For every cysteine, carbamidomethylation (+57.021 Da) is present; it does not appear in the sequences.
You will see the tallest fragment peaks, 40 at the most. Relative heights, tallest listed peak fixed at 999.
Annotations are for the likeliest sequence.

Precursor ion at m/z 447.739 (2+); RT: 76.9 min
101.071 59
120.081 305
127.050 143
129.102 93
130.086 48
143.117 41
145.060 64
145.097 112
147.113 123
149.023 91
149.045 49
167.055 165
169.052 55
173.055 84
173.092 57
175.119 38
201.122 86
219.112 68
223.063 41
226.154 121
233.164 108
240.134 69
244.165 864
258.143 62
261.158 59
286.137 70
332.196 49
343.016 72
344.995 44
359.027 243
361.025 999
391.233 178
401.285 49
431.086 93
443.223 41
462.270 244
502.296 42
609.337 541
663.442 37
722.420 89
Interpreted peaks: y_1 147.113; y_2 244.165; y_3 391.233; y_4 462.270; y_5 609.337; y_6 722.420; b_2 173.055; b_3 286.137; y_1-H2O 129.102; y_1-NH3 130.086; y_2-H2O 226.154; a_2 145.060; a_3 258.143; int(FA) 219.112; int(IF-CO) 233.164; int(IF) 261.158; int(IFA) 332.196; F immonium 120.081
Leading candidate: GDIFAFPK, almost certain, 99%
Monoisotopic mass: 893.4647 Da
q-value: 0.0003
Observed mass: 893.463 Da
Residues the ladder does not order: G1-D2

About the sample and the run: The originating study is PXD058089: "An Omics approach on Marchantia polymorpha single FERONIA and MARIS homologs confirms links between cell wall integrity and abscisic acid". Organism(s): Marchantia polymorpha. Recorded for this sample: run type: fraction series; material: thallus with rhizoids; pooled conditions: Tak-1, Tak-2, Mpfer-1, Mpmri-1; extract: strong cation exchange fractionation; fraction: SCX fraction 5. Digestion protease: trypsin. Tandem mass spectra were obtained on Q Exactive Plus by means of HCD fragmentation.